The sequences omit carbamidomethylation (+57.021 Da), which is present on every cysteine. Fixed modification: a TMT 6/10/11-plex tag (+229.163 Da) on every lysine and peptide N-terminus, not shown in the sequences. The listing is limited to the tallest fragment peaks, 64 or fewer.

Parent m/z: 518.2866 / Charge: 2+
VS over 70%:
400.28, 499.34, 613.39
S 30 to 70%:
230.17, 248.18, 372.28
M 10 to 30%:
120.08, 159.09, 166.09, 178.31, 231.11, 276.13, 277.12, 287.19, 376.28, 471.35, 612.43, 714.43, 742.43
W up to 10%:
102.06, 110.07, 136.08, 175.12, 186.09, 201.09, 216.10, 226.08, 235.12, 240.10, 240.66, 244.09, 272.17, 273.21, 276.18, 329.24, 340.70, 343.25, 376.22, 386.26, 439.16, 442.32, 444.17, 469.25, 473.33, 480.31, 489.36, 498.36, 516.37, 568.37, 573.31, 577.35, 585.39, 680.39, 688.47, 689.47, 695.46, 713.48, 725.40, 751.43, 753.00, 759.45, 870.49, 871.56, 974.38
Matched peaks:
166.09  y1 +F
287.19  b1 +G
400.28  b2 +I
499.34  b3 +V
613.39  b4 +N
742.43  b5 +E
870.49  b6 +Q
276.13  y2-H2O
277.12  y2-NH3
725.40  b5-NH3
372.28  a2
471.35  a3
585.39  a4
714.43  a5
216.10  internal NE-CO
226.08  internal NE-H2O
244.09  internal NE
102.06  imm(E)
120.08  imm(F)
230.17  whole tag
Ranking:
1. GIVNEQF [almost certain, 98%]
Elemental formula: C44[13C]4H75N10[15N]O14
Monoisotopic mass: 1034.5600 Da
Mass error: -1.3 ppm
Share of listed intensity explained: 61%
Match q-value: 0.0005
Observed mass: 1034.559 Da
Termini: one end was not made by the enzyme
Stretches of unproven order: none

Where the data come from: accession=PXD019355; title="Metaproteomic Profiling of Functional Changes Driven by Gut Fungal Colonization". Taxon: Mus musculus. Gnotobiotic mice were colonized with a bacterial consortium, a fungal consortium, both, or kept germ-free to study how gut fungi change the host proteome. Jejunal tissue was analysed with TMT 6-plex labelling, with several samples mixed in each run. Experimental condition: material: jejunal tissue. The sample was digested using trypsin. Acquisition: HCD on Orbitrap Fusion Lumos.